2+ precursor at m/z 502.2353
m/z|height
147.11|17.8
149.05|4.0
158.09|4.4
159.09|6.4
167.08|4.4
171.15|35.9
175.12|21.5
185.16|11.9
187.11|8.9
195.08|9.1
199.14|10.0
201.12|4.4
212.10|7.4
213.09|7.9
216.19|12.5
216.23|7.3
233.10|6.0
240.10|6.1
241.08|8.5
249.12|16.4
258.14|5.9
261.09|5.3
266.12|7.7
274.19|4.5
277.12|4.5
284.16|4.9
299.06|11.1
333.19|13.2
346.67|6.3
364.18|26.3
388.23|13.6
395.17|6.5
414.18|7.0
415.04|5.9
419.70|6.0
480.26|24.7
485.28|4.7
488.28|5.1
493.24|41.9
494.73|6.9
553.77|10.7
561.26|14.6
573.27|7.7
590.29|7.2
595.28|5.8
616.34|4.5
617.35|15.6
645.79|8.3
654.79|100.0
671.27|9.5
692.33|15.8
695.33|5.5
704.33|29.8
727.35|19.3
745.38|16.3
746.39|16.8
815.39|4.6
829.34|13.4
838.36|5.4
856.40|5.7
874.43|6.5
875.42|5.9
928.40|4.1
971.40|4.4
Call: FEHQEWK (99%)
PTMs: none
Chemical formula: C47H62N12O13
Bond coverage: 5 of 6
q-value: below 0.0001
Species: Bos taurus
Order taken from the database: Q4-E5
Matched peaks: 147.11 is y1, 159.09 is immonium W, 249.12 is a2, 277.12 is b2, 333.19 is y2, 364.18 is y5^2, 414.18 is b3, 419.70 is y6-H2O^2, 573.27 is y4-NH3, 590.29 is y4, 727.35 is y5, 856.40 is y6

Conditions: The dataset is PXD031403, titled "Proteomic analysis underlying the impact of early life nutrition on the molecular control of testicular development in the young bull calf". Sample from Bos taurus. Holstein bull calves were fed a high or moderate plane of nutrition for the first 12 weeks of life. Testes parenchyma proteomes were compared to see how early life nutrition affects testicular development. Sample details: material: testes parenchyma. The protease here was trypsin. Fragment spectra were generated by HCD and measured on Q Exactive.